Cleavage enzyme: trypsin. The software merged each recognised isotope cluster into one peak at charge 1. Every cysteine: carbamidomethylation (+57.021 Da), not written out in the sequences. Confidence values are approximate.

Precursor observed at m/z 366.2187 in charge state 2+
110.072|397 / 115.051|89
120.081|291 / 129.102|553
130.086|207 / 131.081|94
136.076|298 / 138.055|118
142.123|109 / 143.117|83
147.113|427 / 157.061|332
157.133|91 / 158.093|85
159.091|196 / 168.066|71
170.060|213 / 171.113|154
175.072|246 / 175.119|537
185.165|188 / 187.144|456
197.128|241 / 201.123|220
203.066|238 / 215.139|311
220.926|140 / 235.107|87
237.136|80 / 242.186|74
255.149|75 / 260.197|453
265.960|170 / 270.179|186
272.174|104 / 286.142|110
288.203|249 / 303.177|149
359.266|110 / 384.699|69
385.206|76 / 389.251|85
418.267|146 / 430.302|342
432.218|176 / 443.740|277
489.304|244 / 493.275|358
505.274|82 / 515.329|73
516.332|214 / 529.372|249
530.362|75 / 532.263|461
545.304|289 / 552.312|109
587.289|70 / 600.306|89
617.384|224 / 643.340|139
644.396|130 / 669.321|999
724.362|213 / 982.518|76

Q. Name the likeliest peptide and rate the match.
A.
- SDVAVLK (prob. 99%)

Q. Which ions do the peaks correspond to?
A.
147.113  y1
260.197  y2
359.266  y3
430.302  y4
529.372  y5
644.396  y6
203.066  b2
129.102  y1-H2O
130.086  y1-NH3
242.186  y2-H2O
175.072  a2

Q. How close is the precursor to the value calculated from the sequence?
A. Theoretical m/z 366.2185; mass error +0.5 ppm.